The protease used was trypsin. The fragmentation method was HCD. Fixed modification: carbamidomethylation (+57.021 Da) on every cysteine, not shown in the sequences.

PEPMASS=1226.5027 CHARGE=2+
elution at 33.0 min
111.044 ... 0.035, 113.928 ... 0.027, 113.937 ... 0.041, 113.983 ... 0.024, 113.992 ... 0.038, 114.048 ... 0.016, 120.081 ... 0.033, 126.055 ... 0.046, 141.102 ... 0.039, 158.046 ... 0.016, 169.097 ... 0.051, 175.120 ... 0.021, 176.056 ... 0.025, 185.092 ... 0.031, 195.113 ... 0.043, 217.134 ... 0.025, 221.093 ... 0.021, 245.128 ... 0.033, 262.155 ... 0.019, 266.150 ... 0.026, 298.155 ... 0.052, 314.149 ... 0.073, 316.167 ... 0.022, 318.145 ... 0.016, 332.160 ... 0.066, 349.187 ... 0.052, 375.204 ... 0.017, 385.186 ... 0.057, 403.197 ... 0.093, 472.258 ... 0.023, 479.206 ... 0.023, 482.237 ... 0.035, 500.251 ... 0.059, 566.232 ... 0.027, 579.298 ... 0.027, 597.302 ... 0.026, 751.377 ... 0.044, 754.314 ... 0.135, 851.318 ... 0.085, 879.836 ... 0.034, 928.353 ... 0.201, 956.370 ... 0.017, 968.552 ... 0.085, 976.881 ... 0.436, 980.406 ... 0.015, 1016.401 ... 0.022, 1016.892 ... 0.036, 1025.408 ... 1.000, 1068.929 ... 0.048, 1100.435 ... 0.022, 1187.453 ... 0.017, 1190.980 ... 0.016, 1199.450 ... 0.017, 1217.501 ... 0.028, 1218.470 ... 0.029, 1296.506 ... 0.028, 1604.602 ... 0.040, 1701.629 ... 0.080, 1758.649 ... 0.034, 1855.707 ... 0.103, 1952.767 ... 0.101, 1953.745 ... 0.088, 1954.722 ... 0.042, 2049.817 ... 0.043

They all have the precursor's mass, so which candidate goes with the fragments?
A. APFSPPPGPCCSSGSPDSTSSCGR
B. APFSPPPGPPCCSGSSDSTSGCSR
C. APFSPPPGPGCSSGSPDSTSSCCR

Answer: B (APFSPPPGPPCCSGSSDSTSGCSR).

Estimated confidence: 99%
Peak labels:
1025.41,y20^2
976.88,y19^2
928.35,y18^2
754.31,y7
1855.71,y18
1952.77,y19
403.20,b4
851.32,y16^2
1701.63,y16
314.15,int. PFS-H2O
332.16,int. PFS
500.25,b5
385.19,b4-H2O
298.16,b3-H2O
349.19,int. PPPG
169.10,b2
1068.93,y21^2
751.38,b8
195.11,int. PP
2049.82,y20
1604.60,y15
141.10,a2
1016.89,y20-NH3^2
482.24,b5-H2O
1758.65,y17
879.84,y17^2
120.08,F immonium
245.13,y2-NH3
185.09,int. SP
1217.50,precursor-H2O^2
566.23,y5
579.30,b6-H2O
597.30,b6
479.21,y4
472.26,a5
316.17,b3
1016.40,y20-H2O^2
1100.44,y11
175.12,y1
262.16,y2
1187.45,y12
375.20,a4
956.37,y9
1190.98,y23^2